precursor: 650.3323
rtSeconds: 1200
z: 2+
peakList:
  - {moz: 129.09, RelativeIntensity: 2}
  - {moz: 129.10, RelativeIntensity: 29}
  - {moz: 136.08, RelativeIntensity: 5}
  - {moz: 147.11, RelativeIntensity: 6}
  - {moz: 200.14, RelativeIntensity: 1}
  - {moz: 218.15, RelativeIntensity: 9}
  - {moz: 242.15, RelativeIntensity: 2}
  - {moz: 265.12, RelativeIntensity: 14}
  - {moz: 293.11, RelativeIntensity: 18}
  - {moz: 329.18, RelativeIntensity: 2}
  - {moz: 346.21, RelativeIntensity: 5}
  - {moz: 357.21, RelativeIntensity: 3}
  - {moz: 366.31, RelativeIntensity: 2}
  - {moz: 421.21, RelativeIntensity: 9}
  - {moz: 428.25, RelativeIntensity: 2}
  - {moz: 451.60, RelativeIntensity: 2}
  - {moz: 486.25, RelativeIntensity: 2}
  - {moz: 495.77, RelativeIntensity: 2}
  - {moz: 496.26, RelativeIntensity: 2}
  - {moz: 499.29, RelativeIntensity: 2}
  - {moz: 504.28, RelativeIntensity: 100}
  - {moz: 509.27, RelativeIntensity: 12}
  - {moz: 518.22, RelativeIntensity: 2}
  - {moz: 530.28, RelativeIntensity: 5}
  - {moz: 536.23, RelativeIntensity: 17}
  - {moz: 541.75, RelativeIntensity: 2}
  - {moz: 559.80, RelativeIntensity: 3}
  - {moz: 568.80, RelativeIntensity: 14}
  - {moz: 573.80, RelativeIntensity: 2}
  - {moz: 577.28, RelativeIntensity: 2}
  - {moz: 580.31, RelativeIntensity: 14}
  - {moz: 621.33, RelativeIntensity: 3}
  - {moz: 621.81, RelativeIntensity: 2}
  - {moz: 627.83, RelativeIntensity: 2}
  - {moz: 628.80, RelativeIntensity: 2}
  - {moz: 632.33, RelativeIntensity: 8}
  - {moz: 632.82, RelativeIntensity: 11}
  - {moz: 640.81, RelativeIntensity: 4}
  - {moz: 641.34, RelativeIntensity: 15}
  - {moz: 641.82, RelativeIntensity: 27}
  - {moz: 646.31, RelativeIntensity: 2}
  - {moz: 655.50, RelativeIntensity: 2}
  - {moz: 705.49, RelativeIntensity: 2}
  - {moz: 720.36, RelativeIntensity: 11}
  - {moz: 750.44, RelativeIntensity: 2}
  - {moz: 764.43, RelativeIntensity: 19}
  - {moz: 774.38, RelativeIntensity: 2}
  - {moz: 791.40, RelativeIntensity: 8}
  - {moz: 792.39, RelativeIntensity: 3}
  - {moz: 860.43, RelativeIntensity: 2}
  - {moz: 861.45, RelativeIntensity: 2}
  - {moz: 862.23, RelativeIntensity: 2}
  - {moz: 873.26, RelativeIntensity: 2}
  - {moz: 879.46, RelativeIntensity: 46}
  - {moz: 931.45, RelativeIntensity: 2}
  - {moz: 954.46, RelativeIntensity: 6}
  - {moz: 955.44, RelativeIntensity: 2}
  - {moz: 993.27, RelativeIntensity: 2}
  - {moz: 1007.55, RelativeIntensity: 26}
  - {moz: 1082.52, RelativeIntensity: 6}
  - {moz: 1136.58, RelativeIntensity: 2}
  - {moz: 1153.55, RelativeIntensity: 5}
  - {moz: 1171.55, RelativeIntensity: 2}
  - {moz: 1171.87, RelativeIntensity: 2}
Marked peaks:
504.28: y9^2
879.46: y8
129.10: y1-18
641.82: precursor-17^2
1007.55: y9
764.43: y7
293.11: b2
536.23: b4
580.31: y5
568.80: y10^2
265.12: a2
509.27: y4
720.36: b6
218.15: y2
421.21: b3
791.40: b7
147.11: y1
1082.52: b9
954.46: b8
136.08: imm(Y)
346.21: y3
1153.55: b10
559.80: y10-18^2
357.21: KDI internal
577.28: b10^2
495.77: y9-17^2
518.22: b4-18
428.25: KDIA internal
329.18: y3-17
861.45: y8-18
200.14: y2-18
Possible peptides: {"YEKDIAAYQAK": "secure"}
Modified residues: none | Calculated monoisotopic mass: 1298.6507 Da | Error: -0.5 ppm | Explained intensity: 81%

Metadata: The sample: run type: standard. Fragmentation method: HCD. Source: synthetic peptides.